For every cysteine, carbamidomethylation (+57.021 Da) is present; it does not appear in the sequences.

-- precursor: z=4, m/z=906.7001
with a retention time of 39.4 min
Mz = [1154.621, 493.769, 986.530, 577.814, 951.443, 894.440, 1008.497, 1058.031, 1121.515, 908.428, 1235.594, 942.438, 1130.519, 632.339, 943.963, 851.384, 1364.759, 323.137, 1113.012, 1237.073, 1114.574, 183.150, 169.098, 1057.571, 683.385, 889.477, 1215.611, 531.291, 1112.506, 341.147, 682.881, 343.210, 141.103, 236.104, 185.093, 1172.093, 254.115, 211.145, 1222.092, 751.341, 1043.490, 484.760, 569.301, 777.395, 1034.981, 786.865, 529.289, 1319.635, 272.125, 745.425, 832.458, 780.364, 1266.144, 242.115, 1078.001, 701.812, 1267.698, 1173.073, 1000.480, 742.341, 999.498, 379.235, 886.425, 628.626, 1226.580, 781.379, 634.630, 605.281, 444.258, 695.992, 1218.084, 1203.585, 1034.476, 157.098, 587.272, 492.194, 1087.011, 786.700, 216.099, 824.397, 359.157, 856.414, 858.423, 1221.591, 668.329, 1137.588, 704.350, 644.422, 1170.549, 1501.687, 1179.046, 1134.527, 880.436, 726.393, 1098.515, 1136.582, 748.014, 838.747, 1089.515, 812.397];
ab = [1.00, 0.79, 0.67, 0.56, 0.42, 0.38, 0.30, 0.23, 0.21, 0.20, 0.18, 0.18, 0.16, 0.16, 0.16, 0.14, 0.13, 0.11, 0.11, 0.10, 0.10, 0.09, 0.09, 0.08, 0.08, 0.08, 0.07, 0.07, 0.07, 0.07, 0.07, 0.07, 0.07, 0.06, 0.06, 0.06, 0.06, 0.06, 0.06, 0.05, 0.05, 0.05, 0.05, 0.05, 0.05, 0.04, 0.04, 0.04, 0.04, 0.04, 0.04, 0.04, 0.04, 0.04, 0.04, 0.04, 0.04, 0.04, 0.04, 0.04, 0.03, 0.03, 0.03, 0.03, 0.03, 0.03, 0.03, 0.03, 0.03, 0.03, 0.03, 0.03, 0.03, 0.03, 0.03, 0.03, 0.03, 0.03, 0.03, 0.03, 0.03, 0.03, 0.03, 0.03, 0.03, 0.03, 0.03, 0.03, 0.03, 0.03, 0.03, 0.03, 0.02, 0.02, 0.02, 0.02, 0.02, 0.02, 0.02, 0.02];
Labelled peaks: 343.21: y3, 444.26: y4, 531.29: y5, 632.34: y6, 745.43: y7, 832.46: y8, 889.48: y9, 986.53: y10, 493.77: y10 2+, 1057.57: y11, 529.29: y11 2+, 1154.62: y12, 577.81: y12 2+, 1267.70: y13, 1364.76: y14, 682.88: y14 2+, 726.39: y15 2+, 216.10: b2, 701.81: b12 2+, 1501.69: b13, 751.34: b13 2+, 786.87: b14 2+, 851.38: b15 2+, 951.44: b17 2+, 634.63: b17 3+, 1043.49: b19 2+, 695.99: b19 3+, 1087.01: b20 2+, 1130.52: b21 2+, 1179.05: b22 2+, 1235.59: b23 2+, 856.41: b24 3+, 1319.64: b25 2+, 484.76: y10-H2O 2+, 1137.59: y12-NH3, 569.30: y12-NH3 2+, 742.34: b13-H2O 2+, 942.44: b17-H2O 2+, 1034.48: b19-H2O 2+, 1034.98: b19-NH3 2+, 1078.00: b20-H2O 2+, 1121.52: b21-H2O 2+, 1226.58: b23-H2O 2+, 141.10: int(PA-CO), 157.10: int(SP-CO), 169.10: int(PA), 183.15: int(PL-CO), 185.09: int(SP), 211.15: int(PL), 242.12: int(PGS), 254.12: int(SPS-H2O), 272.13: int(SPS), 359.16: int(SPSS), 379.24: int(PLPA), 683.39: y14 2+ 13C
Proposed peptide: TNSEDM[Oxidation]KLQAHMVAEISPSSSPLPAPGSLTSTPAR - 65%; TNSEDMKLQAHM[Oxidation]VAEISPSSSPLPAPGSLTSTPAR - 30%
Protein match: SH3 and cysteine-rich domain-containing protein (STAC, Q99469); Residues: 64-98; Taxon: Homo sapiens

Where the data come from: The sample under study is from Homo sapiens. The protein sample was treated with trypsin for digestion. Spectra were acquired by HCD fragmentation.